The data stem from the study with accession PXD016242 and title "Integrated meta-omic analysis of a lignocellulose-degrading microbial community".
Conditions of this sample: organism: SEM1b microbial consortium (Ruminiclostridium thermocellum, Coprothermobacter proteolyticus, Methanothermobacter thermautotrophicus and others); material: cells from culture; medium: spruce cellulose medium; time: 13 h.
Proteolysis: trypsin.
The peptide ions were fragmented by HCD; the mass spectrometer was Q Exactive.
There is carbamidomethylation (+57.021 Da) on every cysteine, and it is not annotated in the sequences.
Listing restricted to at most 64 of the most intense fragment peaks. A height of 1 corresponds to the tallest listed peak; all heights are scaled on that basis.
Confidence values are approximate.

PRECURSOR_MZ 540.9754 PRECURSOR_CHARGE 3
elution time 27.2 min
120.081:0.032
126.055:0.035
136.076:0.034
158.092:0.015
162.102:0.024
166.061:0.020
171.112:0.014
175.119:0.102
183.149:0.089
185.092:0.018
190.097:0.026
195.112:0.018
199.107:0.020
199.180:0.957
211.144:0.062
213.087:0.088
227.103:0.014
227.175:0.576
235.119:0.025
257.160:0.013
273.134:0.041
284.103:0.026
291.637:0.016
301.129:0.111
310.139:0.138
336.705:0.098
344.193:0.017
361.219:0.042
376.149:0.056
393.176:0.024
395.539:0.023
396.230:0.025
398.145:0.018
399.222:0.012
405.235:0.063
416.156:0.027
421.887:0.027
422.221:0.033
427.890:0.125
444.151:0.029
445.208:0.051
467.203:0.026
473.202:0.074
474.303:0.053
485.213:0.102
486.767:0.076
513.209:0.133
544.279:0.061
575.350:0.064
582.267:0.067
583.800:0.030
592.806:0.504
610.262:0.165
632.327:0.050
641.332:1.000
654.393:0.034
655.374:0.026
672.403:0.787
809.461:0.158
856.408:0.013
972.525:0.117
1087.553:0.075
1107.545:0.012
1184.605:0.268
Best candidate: LIIPPDYHPTLSVR
Assignment confidence: 99%
Error: +0.5 ppm; Intensity explained: 91%; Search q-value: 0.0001; Neutral mass: 1619.904 Da; Residues whose order the peaks leave open: S12-V13
Annotated peaks: 136.076 = imm(Y), 158.092 = y1-NH3, 171.112 = internal PT-CO, 175.119 = y1, 183.149 = internal IP-CO, 185.092 = internal PD-CO, 195.112 = internal PP, 199.107 = internal PT, 199.180 = a2, 211.144 = internal IP, 213.087 = internal PD, 227.175 = b2, 235.119 = internal HP, 257.160 = y2-NH3, 273.134 = internal YH-CO, 301.129 = internal YH, 310.139 = internal PPD, 336.705 = y6++, 344.193 = y3-NH3, 361.219 = y3, 376.149 = internal PDY, 396.230 = y7-H2O++, 399.222 = internal PTLS, 405.235 = y7++, 416.156 = internal DYH, 427.890 = y11+++, 473.202 = internal PPDY, 474.303 = y4, 486.767 = y8++, 513.209 = internal PDYH, 544.279 = y9++, 575.350 = y5, 583.800 = y10-H2O++, 592.806 = y10++, 610.262 = internal PPDYH, 632.327 = y11-H2O++, 641.332 = y11++, 654.393 = y6-H2O, 655.374 = y6-NH3, 672.403 = y6, 809.461 = y7, 972.525 = y8, 1087.553 = y9, 1184.605 = y10